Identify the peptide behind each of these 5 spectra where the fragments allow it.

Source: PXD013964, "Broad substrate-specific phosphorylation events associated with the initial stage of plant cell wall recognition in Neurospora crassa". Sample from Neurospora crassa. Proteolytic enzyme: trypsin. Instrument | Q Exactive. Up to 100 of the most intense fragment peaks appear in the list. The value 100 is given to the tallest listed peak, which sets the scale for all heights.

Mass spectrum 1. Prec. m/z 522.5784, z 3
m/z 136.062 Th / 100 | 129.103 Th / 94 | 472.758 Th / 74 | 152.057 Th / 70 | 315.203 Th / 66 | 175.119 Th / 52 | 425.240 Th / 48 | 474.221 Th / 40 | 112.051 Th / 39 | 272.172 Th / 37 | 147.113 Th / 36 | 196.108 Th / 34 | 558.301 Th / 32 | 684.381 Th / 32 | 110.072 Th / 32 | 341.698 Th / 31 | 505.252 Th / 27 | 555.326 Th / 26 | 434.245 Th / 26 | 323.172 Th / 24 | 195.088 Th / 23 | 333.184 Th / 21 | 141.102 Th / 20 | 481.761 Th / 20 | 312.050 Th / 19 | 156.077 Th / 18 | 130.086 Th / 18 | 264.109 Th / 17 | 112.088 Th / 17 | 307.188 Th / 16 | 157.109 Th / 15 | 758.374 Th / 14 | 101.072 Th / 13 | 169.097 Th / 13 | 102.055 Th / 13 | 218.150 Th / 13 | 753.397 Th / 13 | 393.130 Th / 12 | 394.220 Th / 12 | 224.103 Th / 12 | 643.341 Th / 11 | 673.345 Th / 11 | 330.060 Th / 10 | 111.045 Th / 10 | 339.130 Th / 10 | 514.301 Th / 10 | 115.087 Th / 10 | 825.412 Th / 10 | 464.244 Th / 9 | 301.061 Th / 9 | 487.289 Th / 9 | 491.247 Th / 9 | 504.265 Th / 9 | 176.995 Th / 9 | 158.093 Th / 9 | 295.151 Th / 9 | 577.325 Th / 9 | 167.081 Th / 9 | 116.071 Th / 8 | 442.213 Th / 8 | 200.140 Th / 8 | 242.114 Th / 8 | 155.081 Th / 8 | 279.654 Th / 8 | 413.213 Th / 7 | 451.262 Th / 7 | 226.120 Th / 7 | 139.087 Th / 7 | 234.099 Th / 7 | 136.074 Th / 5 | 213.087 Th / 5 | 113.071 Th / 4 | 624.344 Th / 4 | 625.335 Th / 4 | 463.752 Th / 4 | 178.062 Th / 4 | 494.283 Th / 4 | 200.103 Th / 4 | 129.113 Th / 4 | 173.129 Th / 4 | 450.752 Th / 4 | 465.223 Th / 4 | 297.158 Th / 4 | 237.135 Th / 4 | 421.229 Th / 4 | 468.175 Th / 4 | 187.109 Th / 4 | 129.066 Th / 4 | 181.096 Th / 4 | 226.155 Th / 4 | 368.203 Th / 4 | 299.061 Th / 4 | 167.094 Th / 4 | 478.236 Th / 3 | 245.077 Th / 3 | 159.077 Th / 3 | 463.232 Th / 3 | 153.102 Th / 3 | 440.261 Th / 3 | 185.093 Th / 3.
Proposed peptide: KASTVGS(ph)PDEAQPAK
Reliability: 90%
PTMs: phosphorylation on S7 | Taxon: Neurospora crassa | Measured neutral mass: 1564.713 Da | Stretches of unproven order: K1-A2, S3-V5, G6-P8, A11-Q12
Identified fragments: 147.11: y1, 218.15: y2, 315.20: y3, 514.30: y5, 643.34: y6, 758.37: y7, 200.14: b2, 487.29: b5, 129.10: y1-H2O, 130.09: y1-NH3, 625.34: y6-H2O, 825.41: b9-H3PO4, 413.21: b9-H3PO4++, 101.07: Imm-Q, 102.06: Imm-E

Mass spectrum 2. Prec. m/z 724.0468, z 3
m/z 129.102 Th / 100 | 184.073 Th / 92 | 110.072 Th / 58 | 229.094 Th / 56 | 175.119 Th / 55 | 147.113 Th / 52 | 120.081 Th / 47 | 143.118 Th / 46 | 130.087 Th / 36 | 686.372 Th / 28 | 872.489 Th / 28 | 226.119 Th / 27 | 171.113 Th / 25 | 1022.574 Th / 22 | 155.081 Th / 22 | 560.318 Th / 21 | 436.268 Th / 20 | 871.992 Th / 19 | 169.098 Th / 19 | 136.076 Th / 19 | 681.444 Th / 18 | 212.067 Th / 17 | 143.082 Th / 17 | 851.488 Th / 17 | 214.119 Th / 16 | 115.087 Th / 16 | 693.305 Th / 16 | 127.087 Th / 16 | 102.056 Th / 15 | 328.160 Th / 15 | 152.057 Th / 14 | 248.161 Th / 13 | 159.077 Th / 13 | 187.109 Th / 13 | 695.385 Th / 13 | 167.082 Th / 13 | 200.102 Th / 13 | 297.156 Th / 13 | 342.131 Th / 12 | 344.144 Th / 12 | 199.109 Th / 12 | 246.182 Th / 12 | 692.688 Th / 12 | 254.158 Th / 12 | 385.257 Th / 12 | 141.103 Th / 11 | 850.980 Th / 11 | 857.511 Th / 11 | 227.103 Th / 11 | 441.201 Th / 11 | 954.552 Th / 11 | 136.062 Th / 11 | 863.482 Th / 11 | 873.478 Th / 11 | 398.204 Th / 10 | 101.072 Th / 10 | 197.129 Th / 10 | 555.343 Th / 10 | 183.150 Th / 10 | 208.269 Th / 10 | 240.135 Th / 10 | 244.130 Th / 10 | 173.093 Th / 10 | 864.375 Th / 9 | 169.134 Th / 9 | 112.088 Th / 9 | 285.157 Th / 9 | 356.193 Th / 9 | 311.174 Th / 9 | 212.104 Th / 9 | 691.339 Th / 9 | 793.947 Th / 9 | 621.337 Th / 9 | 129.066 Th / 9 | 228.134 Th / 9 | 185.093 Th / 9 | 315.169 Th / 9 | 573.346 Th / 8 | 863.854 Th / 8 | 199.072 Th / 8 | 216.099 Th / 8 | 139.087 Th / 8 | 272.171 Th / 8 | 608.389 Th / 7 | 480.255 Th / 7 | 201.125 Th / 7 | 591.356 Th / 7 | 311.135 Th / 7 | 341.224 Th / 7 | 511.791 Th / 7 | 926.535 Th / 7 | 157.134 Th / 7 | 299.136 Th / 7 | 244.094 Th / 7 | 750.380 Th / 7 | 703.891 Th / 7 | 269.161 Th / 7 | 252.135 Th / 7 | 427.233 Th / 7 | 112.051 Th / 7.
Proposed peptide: DKATGAS(ph)VPVGIHPSNVVITK
Reliability: 65%
Not ruled out: DKATGASVPVGIHPS(ph)NVVITK (prob. 15%); DKAT(ph)GASVPVGIHPSNVVITK (prob. 15%)
Taxon: Neurospora crassa | Measured neutral mass: 2169.119 Da
Identified fragments for the leading candidate: 147.11: y1, 248.16: y2, 857.51: y8, 244.13: b2, 315.17: b3, 129.10: y1-H2O, 130.09: y1-NH3, 226.12: b2-H2O, 227.10: b2-NH3, 297.16: b3-H2O, 398.20: b4-H2O, 110.07: Imm-H

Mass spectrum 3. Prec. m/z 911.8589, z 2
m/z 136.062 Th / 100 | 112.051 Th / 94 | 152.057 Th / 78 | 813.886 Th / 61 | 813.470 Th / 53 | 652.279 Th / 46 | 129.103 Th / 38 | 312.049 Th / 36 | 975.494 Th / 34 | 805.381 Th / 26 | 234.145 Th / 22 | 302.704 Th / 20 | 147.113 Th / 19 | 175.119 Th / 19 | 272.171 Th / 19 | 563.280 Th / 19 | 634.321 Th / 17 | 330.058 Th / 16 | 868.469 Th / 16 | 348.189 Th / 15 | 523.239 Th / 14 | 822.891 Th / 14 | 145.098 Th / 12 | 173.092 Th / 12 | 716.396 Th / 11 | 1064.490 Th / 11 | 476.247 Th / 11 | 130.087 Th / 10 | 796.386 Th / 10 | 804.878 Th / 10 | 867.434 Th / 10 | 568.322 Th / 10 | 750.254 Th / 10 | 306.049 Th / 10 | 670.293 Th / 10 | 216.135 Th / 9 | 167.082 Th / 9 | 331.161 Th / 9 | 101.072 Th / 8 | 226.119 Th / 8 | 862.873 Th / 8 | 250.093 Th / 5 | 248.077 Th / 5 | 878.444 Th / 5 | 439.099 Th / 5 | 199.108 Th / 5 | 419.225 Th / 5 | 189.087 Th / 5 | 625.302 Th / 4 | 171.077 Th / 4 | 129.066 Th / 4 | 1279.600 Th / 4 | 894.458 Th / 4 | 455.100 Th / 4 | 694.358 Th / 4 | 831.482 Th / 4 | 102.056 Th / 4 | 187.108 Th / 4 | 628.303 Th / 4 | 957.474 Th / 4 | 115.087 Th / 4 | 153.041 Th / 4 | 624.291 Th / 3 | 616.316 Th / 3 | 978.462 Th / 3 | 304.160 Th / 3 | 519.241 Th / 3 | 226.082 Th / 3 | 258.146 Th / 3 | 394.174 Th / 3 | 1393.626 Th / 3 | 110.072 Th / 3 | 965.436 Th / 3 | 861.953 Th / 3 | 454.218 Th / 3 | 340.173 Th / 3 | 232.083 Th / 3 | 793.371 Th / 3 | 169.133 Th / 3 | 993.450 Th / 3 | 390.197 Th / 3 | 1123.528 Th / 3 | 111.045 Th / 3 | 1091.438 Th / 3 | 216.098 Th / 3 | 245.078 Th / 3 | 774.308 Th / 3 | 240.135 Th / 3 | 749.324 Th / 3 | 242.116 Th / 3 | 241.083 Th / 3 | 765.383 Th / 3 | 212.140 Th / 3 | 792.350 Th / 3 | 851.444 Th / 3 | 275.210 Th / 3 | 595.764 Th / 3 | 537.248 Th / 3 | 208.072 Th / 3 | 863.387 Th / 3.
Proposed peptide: S(ph)RNNS(ph)EPPFASGANSK
Reliability: 99%
PTMs: phosphorylation on S1 and phosphorylation on S5 | Taxon: Neurospora crassa | Measured neutral mass: 1821.703 Da | Stretches of unproven order: S1-E6, P8-F9
Identified fragments: 147.11: y1, 234.15: y2, 348.19: y3, 419.23: y4, 476.25: y5, 563.28: y6, 634.32: y7, 878.44: y9, 975.49: y10, 129.10: y1-H2O, 130.09: y1-NH3, 216.14: y2-H2O, 331.16: y3-NH3, 957.47: y10-H2O, 340.17: b3-H3PO4, 454.22: b4-H3PO4, 750.25: b6-H3PO4, 1091.44: b9-H3PO4, 862.87: p-H3PO4++, 102.06: Imm-E

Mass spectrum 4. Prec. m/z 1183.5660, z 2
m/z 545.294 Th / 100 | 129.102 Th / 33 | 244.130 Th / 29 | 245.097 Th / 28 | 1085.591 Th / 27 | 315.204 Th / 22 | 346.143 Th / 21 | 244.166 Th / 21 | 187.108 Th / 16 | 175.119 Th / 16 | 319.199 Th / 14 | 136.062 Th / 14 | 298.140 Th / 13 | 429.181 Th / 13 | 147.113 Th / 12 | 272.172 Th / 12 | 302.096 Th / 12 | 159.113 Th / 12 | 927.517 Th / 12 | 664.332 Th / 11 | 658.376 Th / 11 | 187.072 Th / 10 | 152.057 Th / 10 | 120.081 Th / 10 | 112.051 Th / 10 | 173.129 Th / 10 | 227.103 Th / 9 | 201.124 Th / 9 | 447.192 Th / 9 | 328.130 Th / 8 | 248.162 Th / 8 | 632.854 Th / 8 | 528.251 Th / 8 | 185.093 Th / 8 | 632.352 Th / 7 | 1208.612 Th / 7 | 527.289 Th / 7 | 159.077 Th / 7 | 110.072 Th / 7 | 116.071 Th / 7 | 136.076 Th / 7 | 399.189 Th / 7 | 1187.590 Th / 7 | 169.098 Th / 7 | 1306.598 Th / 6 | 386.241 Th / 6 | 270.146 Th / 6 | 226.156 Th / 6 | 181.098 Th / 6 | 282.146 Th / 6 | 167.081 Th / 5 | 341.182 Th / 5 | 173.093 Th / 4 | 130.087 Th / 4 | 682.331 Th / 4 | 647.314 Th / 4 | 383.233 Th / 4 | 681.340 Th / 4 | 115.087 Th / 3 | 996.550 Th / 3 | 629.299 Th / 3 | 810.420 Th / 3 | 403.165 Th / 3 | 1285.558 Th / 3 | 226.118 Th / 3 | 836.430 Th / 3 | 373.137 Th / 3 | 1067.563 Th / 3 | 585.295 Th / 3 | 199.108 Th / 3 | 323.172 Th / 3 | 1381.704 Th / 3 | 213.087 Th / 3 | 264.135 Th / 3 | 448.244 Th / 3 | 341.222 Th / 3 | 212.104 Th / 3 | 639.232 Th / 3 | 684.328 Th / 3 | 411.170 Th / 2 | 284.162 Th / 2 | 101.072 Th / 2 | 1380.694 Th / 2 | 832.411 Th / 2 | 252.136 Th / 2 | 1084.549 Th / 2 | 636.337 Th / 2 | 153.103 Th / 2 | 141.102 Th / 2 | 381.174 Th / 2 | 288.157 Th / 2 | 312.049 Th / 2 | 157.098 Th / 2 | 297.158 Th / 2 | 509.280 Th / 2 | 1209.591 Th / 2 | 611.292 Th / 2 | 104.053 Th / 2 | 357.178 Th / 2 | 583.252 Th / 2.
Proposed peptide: SVGVPM(ox)TTVTAPDS(ph)PTAIPEATK
Reliability: 98%
PTMs: oxidation on M6 and phosphorylation on S14 | Taxon: Neurospora crassa | Measured neutral mass: 2365.117 Da | Stretches of unproven order: S1-V2, V4-A11, P12-S14, P15-A17
Identified fragments: 147.11: y1, 248.16: y2, 319.20: y3, 448.24: y4, 545.29: y5, 658.38: y6, 927.52: y9, 1306.60: y12, 187.11: b2, 244.13: b3, 129.10: y1-H2O, 130.09: y1-NH3, 527.29: y5-H2O, 1208.61: y12-H3PO4, 1380.69: y14-H3PO4, 169.10: b2-H2O, 226.12: b3-H2O, 159.11: a2, 252.14: internal TAP-H2O, 270.15: internal TAP, 298.14: internal PEA, 346.14: internal PM(ox)T, 383.23: internal PTAI, 399.19: internal PEAT, 447.19: internal PM(ox)TT, 104.05: Imm-M, 1381.70: y14-H3PO4 13C

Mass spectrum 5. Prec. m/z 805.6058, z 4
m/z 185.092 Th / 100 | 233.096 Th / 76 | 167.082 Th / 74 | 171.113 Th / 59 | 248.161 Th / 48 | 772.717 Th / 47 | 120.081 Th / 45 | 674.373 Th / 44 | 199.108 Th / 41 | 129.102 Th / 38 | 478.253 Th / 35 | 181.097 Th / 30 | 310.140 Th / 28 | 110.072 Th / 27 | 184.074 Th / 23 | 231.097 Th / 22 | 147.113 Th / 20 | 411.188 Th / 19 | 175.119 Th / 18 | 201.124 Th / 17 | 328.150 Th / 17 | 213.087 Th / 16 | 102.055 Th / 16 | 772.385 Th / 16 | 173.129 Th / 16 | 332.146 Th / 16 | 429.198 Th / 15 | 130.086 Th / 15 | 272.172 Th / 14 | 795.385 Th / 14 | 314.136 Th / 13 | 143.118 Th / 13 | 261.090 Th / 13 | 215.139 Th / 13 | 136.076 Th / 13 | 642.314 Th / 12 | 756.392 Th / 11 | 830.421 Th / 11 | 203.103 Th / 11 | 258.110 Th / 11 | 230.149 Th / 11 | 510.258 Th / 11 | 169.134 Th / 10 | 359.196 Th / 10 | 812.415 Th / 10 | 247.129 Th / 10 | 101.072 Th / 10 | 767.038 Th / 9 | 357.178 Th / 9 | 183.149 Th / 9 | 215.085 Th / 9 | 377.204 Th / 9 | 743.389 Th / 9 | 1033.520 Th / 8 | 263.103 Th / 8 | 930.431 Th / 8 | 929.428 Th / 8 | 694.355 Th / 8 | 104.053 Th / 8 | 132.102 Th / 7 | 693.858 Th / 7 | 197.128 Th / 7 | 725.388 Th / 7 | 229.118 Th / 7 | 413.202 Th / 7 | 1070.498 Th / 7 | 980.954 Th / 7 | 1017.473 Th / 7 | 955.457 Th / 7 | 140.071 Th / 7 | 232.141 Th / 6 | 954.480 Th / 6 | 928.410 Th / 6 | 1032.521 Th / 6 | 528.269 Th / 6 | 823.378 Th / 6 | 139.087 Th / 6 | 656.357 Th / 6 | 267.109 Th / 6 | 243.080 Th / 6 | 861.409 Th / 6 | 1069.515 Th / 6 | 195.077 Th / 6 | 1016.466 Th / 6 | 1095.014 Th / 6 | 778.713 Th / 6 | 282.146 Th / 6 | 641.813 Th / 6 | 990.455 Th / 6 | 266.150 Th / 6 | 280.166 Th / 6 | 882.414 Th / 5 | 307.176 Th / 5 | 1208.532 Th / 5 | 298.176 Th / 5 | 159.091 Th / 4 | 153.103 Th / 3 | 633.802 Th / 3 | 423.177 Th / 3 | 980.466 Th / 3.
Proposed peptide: EMPTETVQEVTHEHEKEDAASS(ph)PVTETK
Reliability: 65%
Not ruled out: EMPTETVQEVTHEHEKEDAAS(ph)SPVTETK (prob. 15%)
Taxon: Neurospora crassa | Measured neutral mass: 3218.394 Da
Identified fragments for the leading candidate: 147.11: y1, 248.16: y2, 377.20: y3, 478.25: y4, 674.37: y6, 928.41: y8, 261.09: b2, 129.10: y1-H2O, 130.09: y1-NH3, 230.15: y2-H2O, 359.20: y3-H2O, 656.36: y6-H2O, 743.39: y7-H3PO4, 830.42: y8-H3PO4, 243.08: b2-H2O, 102.06: a1, 233.10: a2, 258.11: internal DAA, 280.17: internal PVT-H2O, 298.18: internal PVT, 310.14: internal PTE-H2O, 314.14: internal TET-H2O, 328.15: internal PTE, 332.15: internal TET, 357.18: internal VQE, 429.20: internal PTET, 528.27: internal PTETV, 101.07: Imm-Q, 104.05: Imm-M, 110.07: Imm-H